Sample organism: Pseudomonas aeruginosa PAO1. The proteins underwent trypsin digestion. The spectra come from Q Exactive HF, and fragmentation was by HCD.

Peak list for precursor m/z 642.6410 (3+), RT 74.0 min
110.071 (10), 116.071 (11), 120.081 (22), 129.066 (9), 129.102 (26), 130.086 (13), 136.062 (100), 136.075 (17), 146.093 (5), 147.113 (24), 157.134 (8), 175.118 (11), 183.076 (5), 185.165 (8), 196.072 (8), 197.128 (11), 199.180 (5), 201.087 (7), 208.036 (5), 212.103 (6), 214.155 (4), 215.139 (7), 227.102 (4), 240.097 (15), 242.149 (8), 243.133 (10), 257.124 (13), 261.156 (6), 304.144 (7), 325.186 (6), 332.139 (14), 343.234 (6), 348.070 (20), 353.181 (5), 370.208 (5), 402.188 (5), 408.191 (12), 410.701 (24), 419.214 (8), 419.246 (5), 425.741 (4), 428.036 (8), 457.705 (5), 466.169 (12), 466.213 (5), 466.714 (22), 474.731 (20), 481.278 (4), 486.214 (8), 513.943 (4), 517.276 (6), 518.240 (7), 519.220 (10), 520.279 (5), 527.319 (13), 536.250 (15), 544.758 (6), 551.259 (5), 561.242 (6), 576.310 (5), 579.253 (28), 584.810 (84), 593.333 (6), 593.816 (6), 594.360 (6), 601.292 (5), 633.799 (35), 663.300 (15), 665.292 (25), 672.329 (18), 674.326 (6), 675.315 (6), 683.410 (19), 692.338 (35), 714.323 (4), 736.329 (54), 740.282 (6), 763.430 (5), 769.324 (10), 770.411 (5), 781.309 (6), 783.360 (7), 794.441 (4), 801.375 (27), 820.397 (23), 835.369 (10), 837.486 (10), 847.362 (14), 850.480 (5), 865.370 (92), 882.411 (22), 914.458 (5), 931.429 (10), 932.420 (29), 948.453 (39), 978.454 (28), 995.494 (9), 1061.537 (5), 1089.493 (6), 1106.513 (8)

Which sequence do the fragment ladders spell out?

Given a precursor m/z of 642.6410 and a charge of 3+, the neutral mass equals 1924.901 Da.

Take water plus a proton (19.018) as the start and read the y series from the C-terminus:
y1 147.113: +128.095 = K
y2 261.156: +114.043 = N
y3 408.191: +147.035 = M(+15.99)
y4 536.250: +128.059 = Q
y5 665.292: +129.042 = E
y6 736.329: +71.037 = A
y7 865.370: +129.041 = E
y8 978.454: +113.084 = L/I
y9 1106.513: +128.059 = Q
Step from the final y ion to the whole peptide (MH+): 819.40 = residues not identified by this step

Take a proton (1.007) as the start and read the b series from the N-terminus:
b(n) 466.169: +465.162 = residues not identified by this step
b(n) 579.253: +113.084 = L/I
b(n) 692.338: +113.085 = L/I
b(n) 820.397: +128.059 = Q
b(n) 948.453: +128.056 = Q
b(n) 1061.537: +113.084 = L/I

Putting the steps together: {465.162}LLQQLEAEQM(+15.99)NK. This is not a full sequence. L = Leu or Ile.

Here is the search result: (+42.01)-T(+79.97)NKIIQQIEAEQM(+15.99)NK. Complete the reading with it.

The gap of 465.162 is (+42.01)-T(+79.97)NK, calculated 465.162.
The peptide's calculated mass is 1924.897 Da.

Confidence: 0.99
Fragment assignments: 147.113 is y1, 261.156 is y2, 408.191 is y3, 536.250 is y4, 665.292 is y5, 736.329 is y6, 865.370 is y7, 978.454 is y8, 1106.513 is y9, 674.326 is y11 2+, 466.169 is b3, 579.253 is b4, 692.338 is b5, 820.397 is b6, 410.701 is b6 2+, 948.453 is b7, 474.731 is b7 2+, 1061.537 is b8, 129.102 is y1-H2O, 130.086 is y1-NH3, 518.240 is y4-H2O, 519.220 is y4-NH3, 601.292 is y5-CH4SO, 672.329 is y6-CH4SO, 801.375 is y7-CH4SO, 847.362 is y7-H2O, 914.458 is y8-CH4SO, 1089.493 is y9-NH3, 544.758 is y9-H2O 2+, 240.097 is b2-H3PO4, 481.278 is b4-H3PO4, 561.242 is b4-H2O, 594.360 is b5-H3PO4, 675.315 is b5-NH3, 402.188 is b6-NH3 2+, 850.480 is b7-H3PO4, 931.429 is b7-NH3, 425.741 is b7-H3PO4 2+, 466.213 is b7-NH3 2+, 551.259 is a4, 183.076 is internal EA-H2O, 201.087 is internal EA, 214.155 is internal IQ-CO, 215.139 is internal IE-CO, 242.149 is internal IQ, 243.133 is internal IE, 257.124 is internal QQ, 370.208 is internal IQQ